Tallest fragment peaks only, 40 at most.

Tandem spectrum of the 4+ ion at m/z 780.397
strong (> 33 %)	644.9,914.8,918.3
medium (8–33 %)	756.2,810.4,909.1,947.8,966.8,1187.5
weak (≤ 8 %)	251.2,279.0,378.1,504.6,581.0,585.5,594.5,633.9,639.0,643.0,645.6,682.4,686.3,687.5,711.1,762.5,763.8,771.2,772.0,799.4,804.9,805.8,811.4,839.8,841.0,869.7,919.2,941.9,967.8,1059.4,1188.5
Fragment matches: y15++ (756.2), y15+++ (504.6), y20++ (966.8), y20+++ (644.9), y27+++ (914.8), y28+++ +V (947.8), b2 +DY (279.0), b3 +V (378.1), b10 (1187.5), b10++ (594.5), b15++ (804.9), a2 (251.2), b17-H2O++ or y19-H2O++ (909.1), y19++ or b17++ (918.3), b10 iso1 (1188.5)
Peptide candidates:
1. DYVPKPEDDQPPGGLPEASKPAPTPPPPPK 90%
Mods: none
Monoisotopic mass: 3117.5659 Da
Share of listed intensity explained: 86%
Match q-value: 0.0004
Neutral mass: 3117.559 Da

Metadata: Sample source (organism): Magallana gigas. Recorded for this sample: material: gill mitochondria. Enzyme: trypsin. Fragmentation used: CID. MS2 resolution: low (0.5 m/z tolerance).